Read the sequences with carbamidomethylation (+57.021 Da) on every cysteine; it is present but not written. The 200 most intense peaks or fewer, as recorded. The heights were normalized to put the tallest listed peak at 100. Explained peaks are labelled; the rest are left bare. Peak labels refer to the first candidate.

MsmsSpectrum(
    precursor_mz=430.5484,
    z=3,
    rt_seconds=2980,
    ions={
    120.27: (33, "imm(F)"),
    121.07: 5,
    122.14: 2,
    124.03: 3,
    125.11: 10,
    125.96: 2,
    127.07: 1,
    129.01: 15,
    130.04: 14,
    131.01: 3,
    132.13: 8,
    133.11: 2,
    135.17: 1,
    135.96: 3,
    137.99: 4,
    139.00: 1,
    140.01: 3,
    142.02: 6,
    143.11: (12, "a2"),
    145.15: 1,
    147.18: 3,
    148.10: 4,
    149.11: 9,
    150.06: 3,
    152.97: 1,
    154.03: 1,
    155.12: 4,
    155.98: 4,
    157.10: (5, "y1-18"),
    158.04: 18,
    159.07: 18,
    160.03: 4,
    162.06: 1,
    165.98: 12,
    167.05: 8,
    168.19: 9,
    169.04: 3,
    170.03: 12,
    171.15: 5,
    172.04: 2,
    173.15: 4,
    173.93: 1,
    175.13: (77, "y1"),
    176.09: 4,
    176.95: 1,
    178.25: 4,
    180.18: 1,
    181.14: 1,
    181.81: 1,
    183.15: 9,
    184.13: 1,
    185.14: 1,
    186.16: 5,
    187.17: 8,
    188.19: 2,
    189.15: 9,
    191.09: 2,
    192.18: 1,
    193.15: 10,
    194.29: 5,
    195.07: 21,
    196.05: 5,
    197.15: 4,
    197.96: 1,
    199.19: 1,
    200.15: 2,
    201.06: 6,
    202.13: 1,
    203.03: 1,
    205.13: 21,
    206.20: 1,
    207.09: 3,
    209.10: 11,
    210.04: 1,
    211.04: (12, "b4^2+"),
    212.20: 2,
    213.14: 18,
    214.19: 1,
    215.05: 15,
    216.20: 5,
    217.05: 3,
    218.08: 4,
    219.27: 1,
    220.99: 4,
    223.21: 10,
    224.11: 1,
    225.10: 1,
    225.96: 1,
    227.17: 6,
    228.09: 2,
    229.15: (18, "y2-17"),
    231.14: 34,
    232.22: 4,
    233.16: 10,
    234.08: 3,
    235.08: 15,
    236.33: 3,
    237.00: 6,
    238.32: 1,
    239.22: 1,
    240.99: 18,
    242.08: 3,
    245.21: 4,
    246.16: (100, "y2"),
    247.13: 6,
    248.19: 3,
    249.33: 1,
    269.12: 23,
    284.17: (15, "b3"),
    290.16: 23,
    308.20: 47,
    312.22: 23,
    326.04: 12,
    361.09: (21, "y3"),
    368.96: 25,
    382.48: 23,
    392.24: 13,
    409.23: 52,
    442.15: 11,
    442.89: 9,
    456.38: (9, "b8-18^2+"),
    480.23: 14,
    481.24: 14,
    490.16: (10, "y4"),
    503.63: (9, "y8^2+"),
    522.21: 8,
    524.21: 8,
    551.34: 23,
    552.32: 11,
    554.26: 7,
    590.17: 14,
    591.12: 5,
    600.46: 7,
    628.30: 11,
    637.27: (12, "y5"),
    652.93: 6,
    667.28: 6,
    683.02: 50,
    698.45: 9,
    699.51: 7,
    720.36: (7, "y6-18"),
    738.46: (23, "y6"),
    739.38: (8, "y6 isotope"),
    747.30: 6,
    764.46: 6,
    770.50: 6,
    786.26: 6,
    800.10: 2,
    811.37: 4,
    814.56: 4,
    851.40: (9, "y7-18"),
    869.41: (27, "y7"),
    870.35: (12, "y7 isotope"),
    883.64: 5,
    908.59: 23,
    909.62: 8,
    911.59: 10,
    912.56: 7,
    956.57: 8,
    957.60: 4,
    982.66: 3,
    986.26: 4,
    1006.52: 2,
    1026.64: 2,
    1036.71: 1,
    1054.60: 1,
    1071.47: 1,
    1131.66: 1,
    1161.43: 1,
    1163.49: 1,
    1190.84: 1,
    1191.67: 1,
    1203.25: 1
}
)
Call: LGLHMTFEDAR, 99%
Modifications: none
Monoisotopic mass: 1288.6234 Da
Precursor error: -0.0 ppm
Matched intensity: 27%
Bond coverage: 8 of 10
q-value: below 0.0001
Source protein: Cyclopropane-fatty-acyl-phospholipid synthase 1 (MSMEG_1350, A0QS49)

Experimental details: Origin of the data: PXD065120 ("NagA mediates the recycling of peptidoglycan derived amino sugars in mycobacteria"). The sample was sourced from Mycolicibacterium smegmatis. Recorded for this sample: material: whole cells; medium: Middlebrook 7H9; time: mid-exponential phase (OD600 0.8); genotype: nagA deletion mutant. Proteolysis: trypsin. Tandem mass spectra were obtained on Orbitrap Fusion. Fragments were measured at unit resolution, so match them within 0.5 m/z.